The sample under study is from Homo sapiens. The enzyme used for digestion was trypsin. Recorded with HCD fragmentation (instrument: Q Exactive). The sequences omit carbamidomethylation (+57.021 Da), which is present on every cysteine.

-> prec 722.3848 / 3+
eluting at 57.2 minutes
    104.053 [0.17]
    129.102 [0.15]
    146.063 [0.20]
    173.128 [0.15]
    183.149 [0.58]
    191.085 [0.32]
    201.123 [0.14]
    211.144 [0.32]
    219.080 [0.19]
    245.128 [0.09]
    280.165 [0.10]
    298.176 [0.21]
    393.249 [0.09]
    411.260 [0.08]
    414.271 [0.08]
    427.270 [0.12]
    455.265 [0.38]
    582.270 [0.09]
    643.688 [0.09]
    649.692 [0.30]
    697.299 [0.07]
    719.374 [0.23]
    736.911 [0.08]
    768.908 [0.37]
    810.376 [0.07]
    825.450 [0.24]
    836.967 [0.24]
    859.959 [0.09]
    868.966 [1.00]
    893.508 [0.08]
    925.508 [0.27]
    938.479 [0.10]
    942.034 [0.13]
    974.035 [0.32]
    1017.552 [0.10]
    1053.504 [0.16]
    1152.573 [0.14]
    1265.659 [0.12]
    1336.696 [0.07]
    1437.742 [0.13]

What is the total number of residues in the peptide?
Residues: 19.

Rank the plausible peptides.
MSPLSIVTALVDKIDM[Oxidation]CKK - 0.99

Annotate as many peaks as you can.
| m/z | ion |
|---|---|
| 582.270 | y4 |
| 697.299 | y5 |
| 810.376 | y6 |
| 938.479 | y7 |
| 1053.504 | y8 |
| 1152.573 | y9 |
| 1265.659 | y10 |
| 1336.696 | y11 |
| 1437.742 | y12 |
| 719.374 | y12^2 |
| 768.908 | y13^2 |
| 825.450 | y14^2 |
| 868.966 | y15^2 |
| 925.508 | y16^2 |
| 974.035 | y17^2 |
| 649.692 | y17^3 |
| 1017.552 | y18^2 |
| 219.080 | b2 |
| 129.102 | y1-18 |
| 736.911 | y13-64^2 |
| 836.967 | y15-64^2 |
| 859.959 | y15-18^2 |
| 893.508 | y16-64^2 |
| 942.034 | y17-64^2 |
| 191.085 | a2 |
| 173.128 | int LS-28 |
| 183.149 | int PL-28 |
| 201.123 | int LS |
| 211.144 | int PL |
| 280.165 | int SPL-18 |
| 298.176 | int SPL |
| 411.260 | int PLSI |
| 104.053 | M immonium |